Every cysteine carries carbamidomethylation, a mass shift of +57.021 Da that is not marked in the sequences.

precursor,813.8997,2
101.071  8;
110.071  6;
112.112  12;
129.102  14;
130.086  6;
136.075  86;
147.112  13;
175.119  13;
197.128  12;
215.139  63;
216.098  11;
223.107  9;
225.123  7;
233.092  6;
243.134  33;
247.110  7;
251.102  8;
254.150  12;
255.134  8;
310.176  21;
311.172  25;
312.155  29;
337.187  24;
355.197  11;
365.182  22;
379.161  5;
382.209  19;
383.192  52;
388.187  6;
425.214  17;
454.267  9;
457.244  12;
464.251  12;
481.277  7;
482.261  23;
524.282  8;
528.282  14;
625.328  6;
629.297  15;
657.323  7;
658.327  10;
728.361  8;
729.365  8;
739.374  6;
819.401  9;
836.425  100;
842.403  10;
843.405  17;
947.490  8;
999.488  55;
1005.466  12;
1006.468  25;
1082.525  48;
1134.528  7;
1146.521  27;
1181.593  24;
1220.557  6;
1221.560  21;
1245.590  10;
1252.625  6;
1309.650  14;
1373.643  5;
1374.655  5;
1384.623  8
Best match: [Delta:H(2)C(2)]-INGAVM[Oxidation]YPNTVSYR, probable
Mods: an acetaldehyde adduct on the N-terminus and oxidation on M6 | Error: -1.4 ppm | Explained intensity: 49% | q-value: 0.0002 | Neutral mass: 1625.785 Da | Residues whose order the peaks leave open: I1-N2, S12-Y13
Peaks accounted for: 112.112: a_1 | 136.075: immonium Y | 175.119: y_1 | 254.150: b_2 | 311.172: b_3 | 365.182: b_4-NH3 | 382.209: b_4 | 425.214: y_3 | 464.251: b_5-NH3 | 481.277: b_5 | 524.282: y_4 | 625.328: y_5 | 739.374: y_6 | 819.401: y_7-NH3 | 836.425: y_7 | 999.488: y_8 | 1082.525: y_9-CH4SO | 1146.521: y_9 | 1181.593: y_10-CH4SO | 1245.590: y_10 | 1252.625: y_11-CH4SO | 1309.650: y_12-CH4SO | 1373.643: y_12 | 1374.655: y_12 13C

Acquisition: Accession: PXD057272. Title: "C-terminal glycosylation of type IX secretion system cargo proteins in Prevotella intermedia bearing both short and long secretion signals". Taxon: Prevotella intermedia ATCC 25611 = DSM 20706. The sample: strain: ATCC 25611; medium: brain-heart infusion and tryptic soy broth with hemin, vitamin K and cysteine; time: 24 h growth. Proteolysis was carried out with trypsin. The instrument used was Orbitrap Fusion Lumos.